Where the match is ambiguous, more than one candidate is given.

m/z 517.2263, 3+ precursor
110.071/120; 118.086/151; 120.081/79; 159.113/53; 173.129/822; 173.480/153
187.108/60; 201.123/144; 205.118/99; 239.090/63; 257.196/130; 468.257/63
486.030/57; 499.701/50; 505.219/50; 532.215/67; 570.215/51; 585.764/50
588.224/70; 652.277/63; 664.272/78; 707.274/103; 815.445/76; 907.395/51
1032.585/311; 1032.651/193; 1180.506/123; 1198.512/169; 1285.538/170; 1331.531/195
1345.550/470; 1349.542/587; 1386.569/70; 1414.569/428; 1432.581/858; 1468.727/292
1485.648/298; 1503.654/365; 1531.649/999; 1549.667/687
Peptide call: SLDTTDHHFGSM[Oxidation]SV
Confidence in the match: 0.90
Modifications: oxidation on M12 | Formula: C64H96N18O25S | Theoretical neutral mass: 1548.6515 Da | Error: +3.6 ppm | Backbone bonds with an ion: 5 of 13 | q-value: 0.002 | Organism: Homo sapiens | Measured neutral mass: 1548.657 Da
Marked peaks: y(1) 118.086, y(2) 205.118, y(12) 1349.542, b(2) 201.123, b(8) 907.395, b(11) 1198.512, b(12) 1345.550, b(13) 1432.581, y(2)-18 187.108, y(12)-64 1285.538, y(12)-18 1331.531, b(11)-18 1180.506, b(12)-18(2+) 664.272, b(13)-18 1414.569, a(2) 173.129, parent 1549.667, imm H 110.071, imm F 120.081

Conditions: The sample material stems from Homo sapiens. The sample: run type: fraction series; strain: SK-N-MC expressing HLA-A*02:01; material: cells; health: Ewing sarcoma; treatment: untreated; extract: HLA class I peptides (bb7.2 immunoprecipitation); fraction: 9. No digest: the peptides were measured without adding a protease. The data come from Orbitrap Fusion.